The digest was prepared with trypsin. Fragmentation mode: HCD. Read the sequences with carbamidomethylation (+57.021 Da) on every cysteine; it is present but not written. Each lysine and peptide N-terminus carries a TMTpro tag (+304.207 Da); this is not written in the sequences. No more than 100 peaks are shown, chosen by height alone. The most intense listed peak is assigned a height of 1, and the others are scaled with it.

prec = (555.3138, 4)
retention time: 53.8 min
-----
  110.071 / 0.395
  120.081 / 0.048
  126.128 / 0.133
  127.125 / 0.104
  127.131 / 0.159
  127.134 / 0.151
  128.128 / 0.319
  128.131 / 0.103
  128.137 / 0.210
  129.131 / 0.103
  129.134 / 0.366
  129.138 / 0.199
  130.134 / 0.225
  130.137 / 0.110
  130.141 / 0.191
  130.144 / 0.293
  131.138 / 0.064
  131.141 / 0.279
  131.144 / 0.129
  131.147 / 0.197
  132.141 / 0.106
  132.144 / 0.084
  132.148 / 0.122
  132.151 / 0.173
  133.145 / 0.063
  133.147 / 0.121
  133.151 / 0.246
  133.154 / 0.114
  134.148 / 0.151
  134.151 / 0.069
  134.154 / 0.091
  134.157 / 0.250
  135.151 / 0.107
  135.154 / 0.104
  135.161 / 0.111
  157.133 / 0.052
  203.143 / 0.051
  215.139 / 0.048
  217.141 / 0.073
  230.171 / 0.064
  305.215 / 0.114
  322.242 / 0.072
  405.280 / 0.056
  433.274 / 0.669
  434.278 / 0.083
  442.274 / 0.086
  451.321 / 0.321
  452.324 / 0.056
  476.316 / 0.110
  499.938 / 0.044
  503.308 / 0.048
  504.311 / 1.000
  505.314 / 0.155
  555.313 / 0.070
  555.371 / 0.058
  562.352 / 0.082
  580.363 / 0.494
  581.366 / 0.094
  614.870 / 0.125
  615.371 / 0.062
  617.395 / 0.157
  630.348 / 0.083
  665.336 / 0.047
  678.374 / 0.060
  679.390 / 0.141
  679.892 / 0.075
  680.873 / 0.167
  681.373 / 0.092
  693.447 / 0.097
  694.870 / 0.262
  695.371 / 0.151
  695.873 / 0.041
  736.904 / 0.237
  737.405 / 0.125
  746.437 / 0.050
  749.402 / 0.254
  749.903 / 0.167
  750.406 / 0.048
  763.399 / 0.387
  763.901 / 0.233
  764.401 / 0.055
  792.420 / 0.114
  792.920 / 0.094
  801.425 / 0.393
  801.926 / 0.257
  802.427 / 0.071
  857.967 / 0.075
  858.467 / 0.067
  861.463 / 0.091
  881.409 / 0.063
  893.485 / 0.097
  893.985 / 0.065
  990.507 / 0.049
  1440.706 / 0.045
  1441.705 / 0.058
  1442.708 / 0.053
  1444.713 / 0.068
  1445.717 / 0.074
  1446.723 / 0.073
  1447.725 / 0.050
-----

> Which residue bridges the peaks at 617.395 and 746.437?
Observed 129.042, residue mass 129.043, matched to glutamate (E).

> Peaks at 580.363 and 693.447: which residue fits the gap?
The gap amounts to 113.084; the matching residue is leucine or isoleucine (L/I) at residue mass 113.084.

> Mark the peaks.
110.071 imm H
126.128 reporter ion
127.125 reporter ion
127.131 reporter ion
127.134 reporter ion
128.128 reporter ion
128.131 reporter ion
128.137 reporter ion
129.131 reporter ion
129.134 reporter ion
129.138 reporter ion
130.134 reporter ion
130.137 reporter ion
130.141 reporter ion
130.144 reporter ion
131.138 reporter ion
131.141 reporter ion
131.144 reporter ion
131.147 reporter ion
132.141 reporter ion
132.144 reporter ion
132.148 reporter ion
132.151 reporter ion
133.145 reporter ion
133.147 reporter ion
133.151 reporter ion
133.154 reporter ion
134.148 reporter ion
134.151 reporter ion
134.154 reporter ion
134.157 reporter ion
135.151 reporter ion
135.154 reporter ion
135.161 reporter ion
305.215 tag ion
405.280 a1+
433.274 b1+
434.278 b1+ M+1
451.321 y1+
452.324 y1+ M+1
476.316 a2+
504.311 b2+
505.314 b2+ M+1
555.313 parent++++
562.352 y2-H2O+
580.363 y2+
581.366 y2+ M+1
614.870 y7++
615.371 y7++ M+1
617.395 b3+
630.348 b8++
679.390 y8++
679.892 y8++ M+1
693.447 y3+
694.870 b9++
695.371 b9++ M+1
695.873 b9++ M+2
736.904 y9++
737.405 y9++ M+1
746.437 b4+
763.399 b10++
763.901 b10++ M+1
764.401 b10++ M+2
792.420 y10-H2O++
792.920 y10-H2O++ M+1
801.425 y10++
801.926 y10++ M+1
802.427 y10++ M+2
857.967 y11++
858.467 y11++ M+1
861.463 b5+
893.485 y12++
893.985 y12++ M+1
990.507 b6+

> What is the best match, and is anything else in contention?
QAIEDELREHIEK, 0.99

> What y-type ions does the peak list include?
y1, y2, y3, y7, y8, y9, y10, y11 and y12.